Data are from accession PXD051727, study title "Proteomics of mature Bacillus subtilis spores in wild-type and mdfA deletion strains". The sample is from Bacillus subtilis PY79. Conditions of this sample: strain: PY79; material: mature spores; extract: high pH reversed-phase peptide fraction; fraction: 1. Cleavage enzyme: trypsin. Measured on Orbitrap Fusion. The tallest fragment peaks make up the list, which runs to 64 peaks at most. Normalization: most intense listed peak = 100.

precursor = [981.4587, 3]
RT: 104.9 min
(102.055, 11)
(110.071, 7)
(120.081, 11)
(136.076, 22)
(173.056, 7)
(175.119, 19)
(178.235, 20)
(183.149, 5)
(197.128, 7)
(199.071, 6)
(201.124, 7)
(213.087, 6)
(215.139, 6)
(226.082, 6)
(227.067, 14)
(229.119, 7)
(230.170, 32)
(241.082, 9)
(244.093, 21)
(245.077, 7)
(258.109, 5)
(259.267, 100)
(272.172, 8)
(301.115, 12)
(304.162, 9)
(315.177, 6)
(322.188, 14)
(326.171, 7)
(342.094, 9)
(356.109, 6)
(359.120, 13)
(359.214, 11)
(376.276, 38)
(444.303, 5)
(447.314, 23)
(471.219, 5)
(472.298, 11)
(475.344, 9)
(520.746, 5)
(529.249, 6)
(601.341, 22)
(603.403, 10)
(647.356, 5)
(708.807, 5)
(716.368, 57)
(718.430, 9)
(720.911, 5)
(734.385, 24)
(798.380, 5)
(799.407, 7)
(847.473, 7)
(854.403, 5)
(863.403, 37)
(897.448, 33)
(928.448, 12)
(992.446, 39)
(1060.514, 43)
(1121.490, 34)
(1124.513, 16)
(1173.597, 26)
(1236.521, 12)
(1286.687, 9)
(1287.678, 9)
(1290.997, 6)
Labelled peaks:
102.055  immonium E
120.081  immonium F
136.076  immonium Y
175.119  y1
230.170  tag ion
322.188  y2
359.120  internal-DQD
359.214  b1
444.303  a2
472.298  b2
601.341  b3
647.356  y5-CH4SO
716.368  b4
734.385  y6-CH4SO
798.380  y6
799.407  b5-CH4SO
863.403  b5
897.448  y7-CH4SO
928.448  b6-CH4SO
992.446  b6
1060.514  y8-CH4SO
1121.490  b7
1124.513  y8
1173.597  y9-CH4SO
1236.521  b8
1286.687  y10-CH4SO
Best candidate: [TMT6plex]-EIEDM[Oxidation]EEDQDLLLYYSLM[Oxidation]EFR
Confidence: secure, 99%
PTMs: a TMT 6/10/11-plex tag on the N-terminus, oxidation on M5 and oxidation on M18
Theoretical neutral mass: 2941.3452 Da
Error: +3.1 ppm
Matched intensity: 55%
Backbone bonds with an ion: 12 of 20
Neutral mass: 2941.354 Da
Order not shown by the fragments: Q9-L13, S16-E19